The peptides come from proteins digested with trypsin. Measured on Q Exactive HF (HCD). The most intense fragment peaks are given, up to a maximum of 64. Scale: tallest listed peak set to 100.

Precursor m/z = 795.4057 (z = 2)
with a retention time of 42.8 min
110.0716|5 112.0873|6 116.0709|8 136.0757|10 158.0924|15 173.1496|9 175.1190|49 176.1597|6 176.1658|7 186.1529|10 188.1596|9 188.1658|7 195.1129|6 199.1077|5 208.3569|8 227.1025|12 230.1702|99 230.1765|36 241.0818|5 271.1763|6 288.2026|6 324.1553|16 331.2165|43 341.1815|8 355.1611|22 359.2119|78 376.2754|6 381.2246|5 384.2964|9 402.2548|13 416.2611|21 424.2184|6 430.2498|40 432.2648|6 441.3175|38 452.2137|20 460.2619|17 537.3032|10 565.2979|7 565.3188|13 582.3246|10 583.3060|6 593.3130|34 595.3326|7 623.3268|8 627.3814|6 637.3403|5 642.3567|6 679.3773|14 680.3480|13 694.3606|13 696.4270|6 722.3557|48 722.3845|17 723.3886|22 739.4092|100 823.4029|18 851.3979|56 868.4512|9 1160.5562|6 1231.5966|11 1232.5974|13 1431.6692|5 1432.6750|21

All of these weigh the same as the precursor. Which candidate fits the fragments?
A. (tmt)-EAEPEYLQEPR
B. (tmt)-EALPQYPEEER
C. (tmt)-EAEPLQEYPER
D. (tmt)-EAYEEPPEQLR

D
Count of matched b and y ions: 6 for A, 5 for B, 5 for C and 13 for D.

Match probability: 0.99
Peak assignments:
m/z 112.0873: imm R-NH3
m/z 136.0757: imm Y
m/z 158.0924: y1-NH3
m/z 175.1190: y1
m/z 195.1129: internal-PP
m/z 199.1077: internal-EP-CO
m/z 227.1025: internal-EP
m/z 230.1702: cleaved tag
m/z 271.1763: y2-NH3
m/z 288.2026: y2
m/z 324.1553: internal-EPP
m/z 331.2165: a1
m/z 355.1611: internal-PEQ
m/z 359.2119: b1
m/z 402.2548: a2
m/z 416.2611: y3
m/z 430.2498: b2
m/z 452.2137: internal-PPEQ
m/z 565.2979: internal-PPEQL
m/z 565.3188: a3
m/z 593.3130: b3
m/z 642.3567: y5
m/z 694.3606: a4
m/z 722.3557: b4
m/z 722.3845: y6-NH3
m/z 739.4092: y6
m/z 823.4029: a5
m/z 851.3979: b5
m/z 868.4512: y7
m/z 1160.5562: y9
m/z 1231.5966: y10
m/z 1232.5974: y10 M+1